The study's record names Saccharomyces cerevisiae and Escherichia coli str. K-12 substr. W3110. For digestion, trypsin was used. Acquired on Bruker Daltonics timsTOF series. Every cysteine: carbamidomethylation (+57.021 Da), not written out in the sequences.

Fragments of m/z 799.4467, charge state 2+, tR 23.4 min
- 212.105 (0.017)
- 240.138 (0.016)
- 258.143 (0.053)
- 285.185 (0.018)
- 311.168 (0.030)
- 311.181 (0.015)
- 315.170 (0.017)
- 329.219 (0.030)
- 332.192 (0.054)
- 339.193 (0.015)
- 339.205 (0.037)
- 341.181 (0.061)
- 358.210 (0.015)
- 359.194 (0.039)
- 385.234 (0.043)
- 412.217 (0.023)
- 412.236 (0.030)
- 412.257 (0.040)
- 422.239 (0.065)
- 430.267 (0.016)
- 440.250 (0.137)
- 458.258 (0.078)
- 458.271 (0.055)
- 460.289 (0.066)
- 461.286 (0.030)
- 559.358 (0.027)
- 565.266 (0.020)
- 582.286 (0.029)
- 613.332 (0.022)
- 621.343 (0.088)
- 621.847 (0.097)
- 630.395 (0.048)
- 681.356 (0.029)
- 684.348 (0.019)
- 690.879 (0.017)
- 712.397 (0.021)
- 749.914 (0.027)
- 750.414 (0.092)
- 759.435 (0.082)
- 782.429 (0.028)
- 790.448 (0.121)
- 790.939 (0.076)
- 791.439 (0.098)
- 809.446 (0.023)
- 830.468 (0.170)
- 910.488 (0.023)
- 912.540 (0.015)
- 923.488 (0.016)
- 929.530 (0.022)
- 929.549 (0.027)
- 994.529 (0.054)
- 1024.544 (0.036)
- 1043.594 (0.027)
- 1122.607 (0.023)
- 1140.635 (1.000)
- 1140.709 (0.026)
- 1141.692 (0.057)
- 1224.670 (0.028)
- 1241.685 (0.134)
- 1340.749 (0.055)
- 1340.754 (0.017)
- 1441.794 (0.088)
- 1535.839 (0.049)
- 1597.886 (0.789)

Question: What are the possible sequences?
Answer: VGTVTPNVAEAVKNAK [0.99]

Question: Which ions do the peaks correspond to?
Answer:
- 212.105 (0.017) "none"
- 240.138 (0.016) "b3-H2O+"
- 258.143 (0.053) "b3+"
- 285.185 (0.018) "none"
- 311.168 (0.030) "none"
- 311.181 (0.015) "none"
- 315.170 (0.017) "y3-NH3+"
- 329.219 (0.030) "none"
- 332.192 (0.054) "y3+"
- 339.193 (0.015) "none"
- 339.205 (0.037) "b4-H2O+"
- 341.181 (0.061) "none"
- 358.210 (0.015) "none"
- 359.194 (0.039) "int. GTVT"
- 385.234 (0.043) "none"
- 412.217 (0.023) "int. VTPN"
- 412.236 (0.030) "none"
- 412.257 (0.040) "none"
- 422.239 (0.065) "none"
- 430.267 (0.016) "a5+"
- 440.250 (0.137) "b5-H2O+"
- 458.258 (0.078) "b5+"
- 458.271 (0.055) "none"
- 460.289 (0.066) "y4+"
- 461.286 (0.030) "none"
- 559.358 (0.027) "y5+"
- 565.266 (0.020) "none"
- 582.286 (0.029) "int. PNVAEA"
- 613.332 (0.022) "none"
- 621.343 (0.088) "y12++"
- 621.847 (0.097) "y12++ M+1"
- 630.395 (0.048) "y6+"
- 681.356 (0.029) "none"
- 684.348 (0.019) "none"
- 690.879 (0.017) "b14++"
- 712.397 (0.021) "y14-H2O++"
- 749.914 (0.027) "y15++"
- 750.414 (0.092) "b8-H2O+"
- 759.435 (0.082) "y7+"
- 782.429 (0.028) "none"
- 790.448 (0.121) "parent-H2O++"
- 790.939 (0.076) "parent-NH3++"
- 791.439 (0.098) "parent-NH3++ M+1"
- 809.446 (0.023) "none"
- 830.468 (0.170) "y8+"
- 910.488 (0.023) "none"
- 912.540 (0.015) "none"
- 923.488 (0.016) "none"
- 929.530 (0.022) "none"
- 929.549 (0.027) "y9+"
- 994.529 (0.054) "none"
- 1024.544 (0.036) "none"
- 1043.594 (0.027) "y10+"
- 1122.607 (0.023) "y11-H2O+"
- 1140.635 (1.000) "y11+"
- 1140.709 (0.026) "none"
- 1141.692 (0.057) "none"
- 1224.670 (0.028) "y12-NH3+"
- 1241.685 (0.134) "y12+"
- 1340.749 (0.055) "none"
- 1340.754 (0.017) "y13+"
- 1441.794 (0.088) "y14+"
- 1535.839 (0.049) "none"
- 1597.886 (0.789) "parent+"

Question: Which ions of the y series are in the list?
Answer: y3, y4, y5, y6, y7, y8, y9, y10, y11, y12, y13, y14 and y15.

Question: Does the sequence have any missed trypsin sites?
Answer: Missed cleavage count: 1; located after K13.